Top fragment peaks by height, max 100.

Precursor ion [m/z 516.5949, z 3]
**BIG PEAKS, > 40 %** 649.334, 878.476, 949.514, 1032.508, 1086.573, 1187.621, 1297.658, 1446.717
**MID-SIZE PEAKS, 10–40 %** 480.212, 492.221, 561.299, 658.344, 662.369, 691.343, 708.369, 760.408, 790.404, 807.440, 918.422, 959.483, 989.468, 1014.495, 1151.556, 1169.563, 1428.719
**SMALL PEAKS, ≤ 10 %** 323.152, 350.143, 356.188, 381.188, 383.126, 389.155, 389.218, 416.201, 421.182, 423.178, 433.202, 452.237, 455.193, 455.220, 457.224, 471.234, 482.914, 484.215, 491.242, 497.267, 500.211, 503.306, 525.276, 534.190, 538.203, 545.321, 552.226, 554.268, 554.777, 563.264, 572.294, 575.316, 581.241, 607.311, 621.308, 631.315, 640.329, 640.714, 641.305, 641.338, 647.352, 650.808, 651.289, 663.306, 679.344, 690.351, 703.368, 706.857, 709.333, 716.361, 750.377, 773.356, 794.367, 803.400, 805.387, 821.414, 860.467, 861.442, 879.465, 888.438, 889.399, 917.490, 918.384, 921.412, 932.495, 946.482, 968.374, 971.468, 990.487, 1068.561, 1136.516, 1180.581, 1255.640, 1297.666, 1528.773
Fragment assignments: 381.188 int. THAA, 389.218 int. AAVF, 482.914 y12(3+), 561.299 y4, 572.294 b10(2+), 649.334 y11-H2O(2+), 658.344 y11(2+), 691.343 y5-NH3, 708.369 y5, 807.440 y6, 860.467 y7-H2O, 861.442 y7-NH3, 878.476 y7, 932.495 y8-NH3, 949.514 y8, 1068.561 y9-H2O, 1086.573 y9, 1187.621 y10, 1297.666 y11-H2O, 1428.719 y12-H2O, 1446.717 y12
Likeliest peptide: TMQTHAAVFREEK
Probability: 0.99
Molecular formula: C66H106N20O21S
Calculated monoisotopic mass: 1546.7562 Da
Share of listed intensity explained: 45%
Bonds covered: 10 of 12
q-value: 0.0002

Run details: Peptides were produced with trypsin as the protease. The instrument was timsTOF Pro.